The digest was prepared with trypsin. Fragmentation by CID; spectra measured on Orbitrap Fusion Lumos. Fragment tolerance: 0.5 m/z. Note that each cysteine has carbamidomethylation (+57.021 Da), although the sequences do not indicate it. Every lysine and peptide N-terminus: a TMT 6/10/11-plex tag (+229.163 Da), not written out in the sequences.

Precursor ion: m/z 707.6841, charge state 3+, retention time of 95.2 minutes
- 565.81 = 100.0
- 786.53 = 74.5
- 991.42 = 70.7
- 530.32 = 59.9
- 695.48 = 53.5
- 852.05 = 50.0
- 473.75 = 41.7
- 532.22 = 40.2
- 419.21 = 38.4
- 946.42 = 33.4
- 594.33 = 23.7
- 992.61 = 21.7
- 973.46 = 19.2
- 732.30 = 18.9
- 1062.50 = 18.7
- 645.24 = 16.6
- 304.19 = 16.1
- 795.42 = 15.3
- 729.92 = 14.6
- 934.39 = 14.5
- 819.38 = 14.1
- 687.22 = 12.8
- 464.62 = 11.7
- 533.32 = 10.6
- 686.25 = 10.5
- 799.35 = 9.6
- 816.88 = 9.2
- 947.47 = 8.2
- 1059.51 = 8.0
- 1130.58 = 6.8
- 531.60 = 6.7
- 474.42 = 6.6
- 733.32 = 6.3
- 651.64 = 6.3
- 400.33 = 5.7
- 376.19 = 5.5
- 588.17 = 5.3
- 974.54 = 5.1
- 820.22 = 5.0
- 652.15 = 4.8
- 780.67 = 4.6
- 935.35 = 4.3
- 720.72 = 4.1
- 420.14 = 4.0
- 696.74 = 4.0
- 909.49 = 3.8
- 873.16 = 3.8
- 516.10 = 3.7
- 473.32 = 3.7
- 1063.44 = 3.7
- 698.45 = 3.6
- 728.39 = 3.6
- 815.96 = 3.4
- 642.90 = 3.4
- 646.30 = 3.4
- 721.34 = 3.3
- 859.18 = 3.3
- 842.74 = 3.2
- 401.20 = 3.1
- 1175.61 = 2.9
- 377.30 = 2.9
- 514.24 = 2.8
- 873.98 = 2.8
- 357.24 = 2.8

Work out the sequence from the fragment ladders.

Converting the precursor at m/z 707.6841 (3+) to neutral mass gives 2120.030 Da.

y series | from C-terminus | start H2O + H+ (19.018):
y2 304.19: +285.17 = a gap, perhaps E + R, or V + W
y3 419.21: +115.02 = D
y4 532.22: +113.01 = L/I
y5 645.24: +113.02 = L/I
y6 732.30: +87.06 = S
y7 819.38: +87.08 = S
y8 934.39: +115.01 = D
y9 991.42: +57.03 = G
y10 1062.50: +71.08 = A
y11 1175.61: +113.11 = L/I
Spacing between the final y ion and MH+: 945.43 = a gap, not read here

b ladder, read from the N-terminal end, beginning with a proton (1.007):
b(n) 728.39: +727.38 = a gap, not read here
b(n) 799.35: +70.96 = A
b(n) 946.42: +147.07 = a gap consistent with F, or M(+15.99)
b(n) 1059.51: +113.09 = L/I
b(n) 1130.58: +71.07 = A

Partial sequence: [gap 727.38]A[gap 147.07]LAGDSSLLD[gap 285.17]. Each L may be isoleucine.

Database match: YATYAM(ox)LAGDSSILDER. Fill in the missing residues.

(tmt)-YATY accounts for the 727.38 gap (calc. 727.374).
M(ox) accounts for the 147.07 gap (calc. 147.035).
ER accounts for the 285.17 gap (calc. 285.144).
The peptide's calculated mass is 2120.030 Da.

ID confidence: 99%
Assignments: 304.19 = y2 | 419.21 = y3 | 420.14 = y3 M+1 | 473.75 = b6^2 | 514.24 = y4-H2O | 530.32 = b7^2 | 532.22 = y4 | 533.32 = y4 M+1 | 565.81 = b8^2 | 588.17 = y11^2 | 594.33 = b9^2 | 642.90 = b10-H2O^2 | 645.24 = y5 | 646.30 = y5 M+1 | 686.25 = b11-H2O^2 | 695.48 = b11^2 | 728.39 = b4 | 729.92 = b12-H2O^2 | 732.30 = y6 | 733.32 = y6 M+1 | 786.53 = b13-H2O^2 | 795.42 = b13^2 | 799.35 = b5 | 819.38 = y7 | 820.22 = y7 M+1 | 852.05 = b14^2 | 909.49 = b15^2 | 934.39 = y8 | 935.35 = y8 M+1 | 946.42 = b6 | 947.47 = b6 M+1 | 973.46 = y9-H2O | 974.54 = y9-H2O M+1 | 991.42 = y9 | 992.61 = y9 M+1 | 1059.51 = b7 | 1062.50 = y10 | 1063.44 = y10 M+1 | 1130.58 = b8 | 1175.61 = y11